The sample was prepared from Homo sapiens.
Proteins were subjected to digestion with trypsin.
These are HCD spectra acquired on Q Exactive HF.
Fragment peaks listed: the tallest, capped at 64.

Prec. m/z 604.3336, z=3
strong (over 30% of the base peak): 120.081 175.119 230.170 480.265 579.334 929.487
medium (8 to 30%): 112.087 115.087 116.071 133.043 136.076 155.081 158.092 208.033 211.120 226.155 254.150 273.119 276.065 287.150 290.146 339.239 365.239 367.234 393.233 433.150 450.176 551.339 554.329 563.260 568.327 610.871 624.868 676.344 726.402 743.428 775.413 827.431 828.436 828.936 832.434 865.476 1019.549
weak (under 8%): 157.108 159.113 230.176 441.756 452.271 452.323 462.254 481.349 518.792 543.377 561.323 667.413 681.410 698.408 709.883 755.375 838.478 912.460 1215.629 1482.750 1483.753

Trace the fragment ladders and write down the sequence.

In neutral form, the 3+ precursor at m/z 604.3336 has a mass of 1809.979 Da.

y ladder as read from the C-terminus, with water plus a proton (19.018) as the base:
y1 175.119: +156.101 = R
y2 290.146: +115.027 = D
y3 450.176: +160.030 = C(+57.02)
y4 563.260: +113.084 = L/I
y5 676.344: +113.084 = L/I
y6 775.413: +99.069 = V
y7 832.434: +57.021 = G
y8 929.487: +97.053 = P
Final y -> MH+: 881.50 = a gap (residues unknown)

b-ion ladder, read starting at the N-terminus, from a single proton (1.007):
b1 393.233: +392.226 = Y with the terminal +229.16
b2 480.265: +87.032 = S
b3 579.334: +99.069 = V
b4 726.402: +147.068 = F

b 726.402 plus y 929.487 differs from the neutral mass plus two protons by 156.10 = R

matched_peptide = (+229.16)-YSVFRPGVLLC(+57.02)DR; calculated_mass = 1809.976 Da. These steps cannot tell L from I.

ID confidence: confident, 99%
Assigned peaks: 112.087 is Imm-R-NH3, 120.081 is Imm-F, 133.043 is Imm-C(cam), 136.076 is Imm-Y, 155.081 is int(PG), 157.108 is y1-H2O, 158.092 is y1-NH3, 175.119 is y1, 230.170 is intact tag, 254.150 is int(PGV), 273.119 is y2-NH3, 276.065 is int(C(+57.02)D), 290.146 is y2, 365.239 is a1, 367.234 is int(PGVL), 393.233 is b1, 433.150 is y3-NH3, 441.756 is b5++, 450.176 is y3, 452.271 is a2, 462.254 is b2-H2O, 480.265 is b2, 518.792 is b7++, 551.339 is a3, 561.323 is b3-H2O, 563.260 is y4, 568.327 is b8++, 579.334 is b3, 624.868 is b9++, 676.344 is y5, 681.410 is b10++, 698.408 is a4, 709.883 is y12++, 726.402 is b4, 775.413 is y6, 832.434 is y7, 865.476 is b5-NH3, 912.460 is y8-NH3, 929.487 is y8, 1019.549 is b7-NH3, 1215.629 is y10-NH3